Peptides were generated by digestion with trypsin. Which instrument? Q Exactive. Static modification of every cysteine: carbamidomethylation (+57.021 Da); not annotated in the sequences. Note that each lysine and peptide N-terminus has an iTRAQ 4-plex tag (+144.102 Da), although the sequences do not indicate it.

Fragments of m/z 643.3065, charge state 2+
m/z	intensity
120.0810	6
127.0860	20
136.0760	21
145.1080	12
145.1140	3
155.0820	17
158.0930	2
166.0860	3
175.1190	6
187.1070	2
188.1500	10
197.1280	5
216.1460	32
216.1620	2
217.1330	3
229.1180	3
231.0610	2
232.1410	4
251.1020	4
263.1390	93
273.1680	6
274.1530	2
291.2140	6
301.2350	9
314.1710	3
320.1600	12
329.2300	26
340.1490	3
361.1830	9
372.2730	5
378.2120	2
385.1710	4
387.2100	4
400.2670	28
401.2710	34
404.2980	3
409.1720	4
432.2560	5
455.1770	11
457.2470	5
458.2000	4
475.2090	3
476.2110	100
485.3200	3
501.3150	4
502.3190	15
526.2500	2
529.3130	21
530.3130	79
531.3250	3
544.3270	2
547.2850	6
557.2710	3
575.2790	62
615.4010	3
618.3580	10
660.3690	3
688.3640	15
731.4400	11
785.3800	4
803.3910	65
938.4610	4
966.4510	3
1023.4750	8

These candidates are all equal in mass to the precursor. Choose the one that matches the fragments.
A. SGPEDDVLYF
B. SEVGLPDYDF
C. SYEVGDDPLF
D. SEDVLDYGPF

Candidate D: SEDVLDYGPF. Count the b and y ions that match: 2 for A, 3 for B, 2 for C and 11 for D.

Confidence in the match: high
Annotated peaks: {"166.0860": "y(1) +F", "263.1390": "y(2) +P", "320.1600": "y(3) +G", "232.1410": "b(1) +S", "361.1830": "b(2) +E", "476.2110": "b(3) +D", "575.2790": "b(4) +V", "688.3640": "b(5) +L", "803.3910": "b(6) +D", "966.4510": "b(7) +Y", "1023.4750": "b(8) +G", "458.2000": "b(3)-H2O", "557.2710": "b(4)-H2O", "785.3800": "b(6)-H2O", "547.2850": "a(4)", "660.3690": "a(5)", "938.4610": "a(7)", "127.0860": "internal GP-CO", "155.0820": "internal GP", "229.1180": "internal LD", "120.0810": "immonium F", "136.0760": "immonium Y", "145.1080": "tag ion"}